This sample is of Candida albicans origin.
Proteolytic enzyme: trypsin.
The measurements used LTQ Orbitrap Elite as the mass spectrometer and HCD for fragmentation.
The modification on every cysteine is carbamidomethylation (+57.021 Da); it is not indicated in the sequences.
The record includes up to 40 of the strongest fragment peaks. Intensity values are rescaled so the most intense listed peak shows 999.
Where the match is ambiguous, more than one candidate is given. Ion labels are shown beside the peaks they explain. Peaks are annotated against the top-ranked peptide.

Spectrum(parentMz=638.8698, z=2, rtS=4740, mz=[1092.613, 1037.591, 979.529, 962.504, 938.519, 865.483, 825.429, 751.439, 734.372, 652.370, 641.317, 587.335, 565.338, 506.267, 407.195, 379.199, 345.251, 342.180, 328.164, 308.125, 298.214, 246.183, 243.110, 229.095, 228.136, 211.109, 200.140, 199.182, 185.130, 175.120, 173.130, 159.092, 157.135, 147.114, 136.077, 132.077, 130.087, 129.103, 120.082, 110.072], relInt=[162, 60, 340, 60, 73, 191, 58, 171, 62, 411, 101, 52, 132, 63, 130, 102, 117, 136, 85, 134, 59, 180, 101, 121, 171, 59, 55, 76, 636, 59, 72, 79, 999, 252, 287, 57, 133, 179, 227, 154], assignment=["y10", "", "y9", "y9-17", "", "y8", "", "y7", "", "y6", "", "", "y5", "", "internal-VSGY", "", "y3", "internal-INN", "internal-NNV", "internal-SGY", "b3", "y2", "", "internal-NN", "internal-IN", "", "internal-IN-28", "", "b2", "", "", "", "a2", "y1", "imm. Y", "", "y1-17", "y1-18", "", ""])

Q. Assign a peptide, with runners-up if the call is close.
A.
1. AIINNVSGYVVK | 99%

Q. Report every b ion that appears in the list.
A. b2 and b3.

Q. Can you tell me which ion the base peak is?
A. m/z 157.135 is labelled a2, which refers to the first 2 residues (AI), charge 1+, minus CO.

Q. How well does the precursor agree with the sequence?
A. The calculated value is m/z 638.8666, and the resulting error is +5.0 ppm.